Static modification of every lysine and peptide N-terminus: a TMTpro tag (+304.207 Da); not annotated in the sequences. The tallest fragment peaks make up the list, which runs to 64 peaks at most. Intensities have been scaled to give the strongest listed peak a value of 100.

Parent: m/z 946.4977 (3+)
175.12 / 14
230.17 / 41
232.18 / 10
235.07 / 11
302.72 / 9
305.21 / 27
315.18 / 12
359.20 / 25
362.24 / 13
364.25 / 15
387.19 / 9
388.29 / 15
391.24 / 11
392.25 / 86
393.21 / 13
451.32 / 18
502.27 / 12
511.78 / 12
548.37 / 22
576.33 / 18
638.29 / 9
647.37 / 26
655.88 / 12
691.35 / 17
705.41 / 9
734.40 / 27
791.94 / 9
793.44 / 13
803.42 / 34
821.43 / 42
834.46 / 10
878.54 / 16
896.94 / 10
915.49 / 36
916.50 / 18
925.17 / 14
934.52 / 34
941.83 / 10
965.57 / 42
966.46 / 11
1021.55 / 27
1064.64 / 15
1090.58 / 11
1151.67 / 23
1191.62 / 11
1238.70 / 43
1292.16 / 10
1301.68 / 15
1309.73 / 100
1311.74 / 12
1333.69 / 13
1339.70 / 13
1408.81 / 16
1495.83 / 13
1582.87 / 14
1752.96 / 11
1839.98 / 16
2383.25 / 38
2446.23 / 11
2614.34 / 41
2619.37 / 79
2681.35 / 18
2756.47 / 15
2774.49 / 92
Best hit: SPSASSLSSM(ox)SSVASSVSSKPSR
Probability: 99%
Modified residues: oxidation on M10
Molecular formula: C104[13C]14H203N29[15N]4O44S
Precursor error: -0.7 ppm
Explained intensity: 53%
Backbone bonds with an ion: 18 of 22
Source protein: CAP-Gly domain-containing linker protein 1 (Clip1, Q922J3)
Measured neutral mass: 2836.471 Da
Fragment annotation:
y1: 175.12
int. SM(ox): 235.07
whole tag: 305.21
y3: 359.20
a1: 364.25
b1: 392.25
b3: 576.33
b4: 647.37
b5: 734.40
y13++: 791.94
a6: 793.44
b6-H2O: 803.42
b6: 821.43
y5: 878.54
b7-H2O: 916.50
p-CH4SO+++: 925.17
b7: 934.52
y6: 965.57
b8: 1021.55
y7: 1064.64
b9-H2O: 1090.58
y8: 1151.67
b10-CH4SO: 1191.62
y9: 1238.70
y10: 1309.73
y11: 1408.81
y12: 1495.83
y13: 1582.87
y16-CH4SO: 1839.98
y22: 2446.23

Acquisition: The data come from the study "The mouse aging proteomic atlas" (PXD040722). Sample origin: Mus musculus. The proteins had been digested by trypsin. Instrument used: Orbitrap Fusion Lumos.